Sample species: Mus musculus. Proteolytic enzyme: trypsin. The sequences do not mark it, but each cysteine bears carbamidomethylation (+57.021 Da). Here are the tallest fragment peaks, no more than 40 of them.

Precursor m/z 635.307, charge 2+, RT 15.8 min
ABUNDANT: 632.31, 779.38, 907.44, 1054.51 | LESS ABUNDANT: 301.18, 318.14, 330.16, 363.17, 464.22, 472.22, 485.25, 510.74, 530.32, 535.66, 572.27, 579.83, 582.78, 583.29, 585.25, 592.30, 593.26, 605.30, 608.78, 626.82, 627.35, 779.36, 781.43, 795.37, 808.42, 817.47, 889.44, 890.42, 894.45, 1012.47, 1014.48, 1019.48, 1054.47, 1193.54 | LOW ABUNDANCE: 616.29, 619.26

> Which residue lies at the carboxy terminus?
Arginine (R).

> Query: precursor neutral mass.
By the relation M = (m/z − 1.00728) × 2, M is 1268.599 Da.

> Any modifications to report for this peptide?
No modification to report.

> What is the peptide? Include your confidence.
* SQFQFFYFR, 99%

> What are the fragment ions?
ion	m/z
y3	485.25
y4	632.31
y5	779.38
y6	907.44
y7	1054.51
b3	363.17
y6-17	890.42

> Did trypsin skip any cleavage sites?
The peptide contains none.

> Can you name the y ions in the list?
y3, y4, y5, y6 and y7.

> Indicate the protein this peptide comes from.
Tetratricopeptide repeat protein 41 (Ttc41, Q692V3), residues 175 to 183.

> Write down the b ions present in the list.
b3.